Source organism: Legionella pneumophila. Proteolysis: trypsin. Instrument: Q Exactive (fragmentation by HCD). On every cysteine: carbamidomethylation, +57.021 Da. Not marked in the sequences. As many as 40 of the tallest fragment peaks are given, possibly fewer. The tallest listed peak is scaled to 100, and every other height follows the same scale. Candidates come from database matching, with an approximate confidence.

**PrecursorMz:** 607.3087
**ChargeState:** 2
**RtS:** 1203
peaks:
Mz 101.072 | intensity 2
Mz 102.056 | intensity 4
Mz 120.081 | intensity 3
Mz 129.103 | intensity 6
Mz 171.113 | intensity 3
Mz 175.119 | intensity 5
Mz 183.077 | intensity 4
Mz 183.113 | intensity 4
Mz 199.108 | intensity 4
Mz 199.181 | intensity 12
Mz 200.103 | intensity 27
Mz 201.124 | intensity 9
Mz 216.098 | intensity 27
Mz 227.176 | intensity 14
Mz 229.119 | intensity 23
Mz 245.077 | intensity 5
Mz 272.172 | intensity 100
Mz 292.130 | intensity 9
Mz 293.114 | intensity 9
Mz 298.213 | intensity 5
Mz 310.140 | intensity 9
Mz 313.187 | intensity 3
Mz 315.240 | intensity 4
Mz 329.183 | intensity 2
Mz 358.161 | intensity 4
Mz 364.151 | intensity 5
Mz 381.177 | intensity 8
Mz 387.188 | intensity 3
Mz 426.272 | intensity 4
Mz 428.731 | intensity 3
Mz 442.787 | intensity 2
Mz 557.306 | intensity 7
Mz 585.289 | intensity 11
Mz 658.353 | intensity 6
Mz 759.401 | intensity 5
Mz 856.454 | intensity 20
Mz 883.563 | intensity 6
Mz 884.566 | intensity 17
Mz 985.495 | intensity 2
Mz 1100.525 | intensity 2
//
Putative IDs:
1. LDEPTTGLDPR (99%)
PTMs: none; Formula: C51H84N14O20; Share of listed intensity explained: 54%; Backbone bonds with an ion: 8 of 10; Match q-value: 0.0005; Observed mass: 1212.603 Da; Cleavage: one end was not made by the enzyme; Stretches of unproven order: G7-D9
Peak identities:
m/z 175.12: y1
m/z 272.17: y2
m/z 557.31: y5
m/z 658.35: y6
m/z 759.40: y7
m/z 856.45: y8
m/z 428.73: y8++
m/z 985.50: y9
m/z 1100.53: y10
m/z 229.12: b2
m/z 358.16: b3
m/z 201.12: a2
m/z 171.11: internal GL
m/z 199.11: internal PT
m/z 245.08: internal DE
m/z 387.19: internal TGLD
m/z 585.29: internal PTTGLD
m/z 102.06: E immonium